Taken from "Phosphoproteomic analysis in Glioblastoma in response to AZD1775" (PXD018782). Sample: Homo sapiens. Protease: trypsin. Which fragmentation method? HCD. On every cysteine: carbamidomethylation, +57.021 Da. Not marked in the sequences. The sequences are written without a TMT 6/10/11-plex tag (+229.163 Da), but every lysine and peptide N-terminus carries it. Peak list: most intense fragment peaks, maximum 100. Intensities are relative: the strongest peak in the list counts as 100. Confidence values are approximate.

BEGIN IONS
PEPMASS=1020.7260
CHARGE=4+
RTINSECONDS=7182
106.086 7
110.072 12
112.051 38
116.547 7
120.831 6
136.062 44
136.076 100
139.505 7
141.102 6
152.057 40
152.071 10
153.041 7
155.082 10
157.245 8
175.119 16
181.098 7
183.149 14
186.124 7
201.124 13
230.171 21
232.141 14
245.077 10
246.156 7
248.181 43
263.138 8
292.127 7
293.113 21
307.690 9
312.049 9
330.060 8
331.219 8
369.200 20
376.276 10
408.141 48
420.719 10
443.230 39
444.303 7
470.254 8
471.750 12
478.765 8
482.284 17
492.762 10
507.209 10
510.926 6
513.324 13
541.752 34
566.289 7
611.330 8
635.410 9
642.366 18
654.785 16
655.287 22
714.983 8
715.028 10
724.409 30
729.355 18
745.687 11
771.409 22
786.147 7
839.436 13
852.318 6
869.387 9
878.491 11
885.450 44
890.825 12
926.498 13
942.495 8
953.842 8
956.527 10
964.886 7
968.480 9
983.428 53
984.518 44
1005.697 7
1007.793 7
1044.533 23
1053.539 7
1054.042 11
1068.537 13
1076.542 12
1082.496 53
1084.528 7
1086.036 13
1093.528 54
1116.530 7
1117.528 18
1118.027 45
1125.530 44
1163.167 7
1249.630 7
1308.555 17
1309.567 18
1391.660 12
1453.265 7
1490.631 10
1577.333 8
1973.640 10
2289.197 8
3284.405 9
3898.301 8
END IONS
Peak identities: 175.119 is y1 +R; 232.141 is y2 +G; 369.200 is y3 +H; 482.284 is y4 +L; 611.330 is y5 +E; 724.409 is y6 +I; 839.436 is y7 +D; 968.480 is y8 +E; 1308.555 is y10 +PY[Phospho]; 654.785 is y10++; 1125.530 is y16++; 331.219 is b1 +T; 444.303 is b2 +L; 869.387 is b5 +S[Phospho]EE; 983.428 is b6 +N; 1082.496 is b7 +V; 1093.528 is y16-CH4SO++; 1116.530 is y16-H2O++; 513.324 is b3-H3PO4; 642.366 is b4-H3PO4; 771.409 is b5-H3PO4; 885.450 is b6-H3PO4; 984.518 is b7-H3PO4; 1391.660 is b10-H3PO4; 408.141 is int. YED; 507.209 is int. VYED; 942.495 is int. PPM[Oxidation]KEN; 110.072 is immonium H; 136.076 is immonium Y; 230.171 is cleaved tag; 655.287 is y10++ isotope; 1309.567 is y10 isotope
Proposed peptides:
1. TLS[Phospho]EENVYEDILDPPM[Oxidation]KENPY[Phospho]EDIELHGR | almost certain, 99%
PTMs: phosphorylation on S3, oxidation on M16 and phosphorylation on Y21 | Error: +4.5 ppm | Explained intensity: 48% | Bond coverage: 15 of 28 | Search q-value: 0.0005 | Protein's organism: Homo sapiens | Order taken from the database: S3-E5, Y8-D13, P14-N19, P20-Y21